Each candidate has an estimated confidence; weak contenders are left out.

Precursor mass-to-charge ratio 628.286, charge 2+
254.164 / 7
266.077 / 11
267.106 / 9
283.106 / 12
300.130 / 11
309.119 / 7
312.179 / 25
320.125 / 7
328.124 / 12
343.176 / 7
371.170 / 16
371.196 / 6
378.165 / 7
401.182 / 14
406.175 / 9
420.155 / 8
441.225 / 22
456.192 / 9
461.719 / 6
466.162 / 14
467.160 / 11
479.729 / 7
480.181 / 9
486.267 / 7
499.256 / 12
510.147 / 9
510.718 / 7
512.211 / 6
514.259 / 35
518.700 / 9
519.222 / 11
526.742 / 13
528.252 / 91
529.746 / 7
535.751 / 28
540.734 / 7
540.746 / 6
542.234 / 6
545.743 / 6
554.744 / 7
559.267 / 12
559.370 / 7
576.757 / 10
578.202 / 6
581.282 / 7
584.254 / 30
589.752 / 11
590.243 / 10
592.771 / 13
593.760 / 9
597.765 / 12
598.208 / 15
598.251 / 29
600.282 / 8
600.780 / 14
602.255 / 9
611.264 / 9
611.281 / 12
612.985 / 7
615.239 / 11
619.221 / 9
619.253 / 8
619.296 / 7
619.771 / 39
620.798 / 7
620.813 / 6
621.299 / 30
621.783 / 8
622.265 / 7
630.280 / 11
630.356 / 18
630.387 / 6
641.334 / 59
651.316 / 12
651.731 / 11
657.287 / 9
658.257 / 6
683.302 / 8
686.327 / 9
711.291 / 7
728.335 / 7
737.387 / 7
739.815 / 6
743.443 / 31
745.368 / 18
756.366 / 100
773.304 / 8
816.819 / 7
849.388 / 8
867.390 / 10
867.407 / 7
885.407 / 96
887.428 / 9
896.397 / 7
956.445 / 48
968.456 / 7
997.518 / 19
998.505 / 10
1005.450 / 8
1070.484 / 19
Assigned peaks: y6 = 756.366, y7 = 885.407, y4 = 528.252, y5 = 641.334, y8 = 956.445, precursor-NH3^2+ = 619.771, y10-NH3^2+ = 584.254, y9^2+ = 535.751, y2 = 312.179, y3 = 441.225, y9 = 1070.484, b4 = 371.170, b6-NH3 = 598.208, y9-H2O^2+ = 526.742, y10^2+ = 592.771, b3-NH3 = 283.106, b6 = 615.239, b3 = 300.130, y7-H2O = 867.390, a4 = 343.176, b7 = 728.335, b7-NH3 = 711.291
Possible identities: {"ANNAEDLSEHR": "99%"}
Formula: C49H78N18O21
Bonds covered: 9 of 10
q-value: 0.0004
Observed mass: 1254.557 Da

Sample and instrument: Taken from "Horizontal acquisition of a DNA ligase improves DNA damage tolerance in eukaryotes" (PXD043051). The sample comes from Adineta vaga. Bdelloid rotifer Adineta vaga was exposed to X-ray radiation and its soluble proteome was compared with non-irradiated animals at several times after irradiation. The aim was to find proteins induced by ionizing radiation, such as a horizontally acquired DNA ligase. Sample conditions: material: whole animal soluble protein extract. Enzyme used for proteolysis: trypsin. MS instrument: timsTOF Pro.